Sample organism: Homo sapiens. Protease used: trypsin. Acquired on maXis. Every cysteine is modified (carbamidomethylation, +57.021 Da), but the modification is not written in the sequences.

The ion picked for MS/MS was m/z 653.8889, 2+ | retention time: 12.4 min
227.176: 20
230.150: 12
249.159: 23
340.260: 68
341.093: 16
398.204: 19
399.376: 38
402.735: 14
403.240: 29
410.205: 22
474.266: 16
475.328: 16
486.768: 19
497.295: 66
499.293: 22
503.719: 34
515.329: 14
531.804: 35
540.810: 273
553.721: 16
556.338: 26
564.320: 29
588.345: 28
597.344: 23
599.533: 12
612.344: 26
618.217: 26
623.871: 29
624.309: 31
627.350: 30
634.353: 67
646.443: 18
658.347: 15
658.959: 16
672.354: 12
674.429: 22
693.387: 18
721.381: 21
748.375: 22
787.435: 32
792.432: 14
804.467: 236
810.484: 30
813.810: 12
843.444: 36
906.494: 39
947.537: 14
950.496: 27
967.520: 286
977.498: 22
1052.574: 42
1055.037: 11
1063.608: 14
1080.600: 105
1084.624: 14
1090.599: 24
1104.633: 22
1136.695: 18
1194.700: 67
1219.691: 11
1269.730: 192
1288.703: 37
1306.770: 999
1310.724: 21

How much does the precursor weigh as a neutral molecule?
Evaluating 2 × (m/z − 1.00728) gives 1305.763 Da.

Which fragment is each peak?
497.30: y4
634.35: y5 +H
804.47: y7 +GL
402.74: y7++
967.52: y8 +Y
1080.60: y9 +L
540.81: y9++
597.34: y10++ +L
227.18: b2 +LL
340.26: b3 +L
810.48: b7
947.54: b8 +H
787.44: y7-NH3
950.50: y8-NH3
1306.77: precursor

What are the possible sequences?
- LLLYGLHHGKR	99%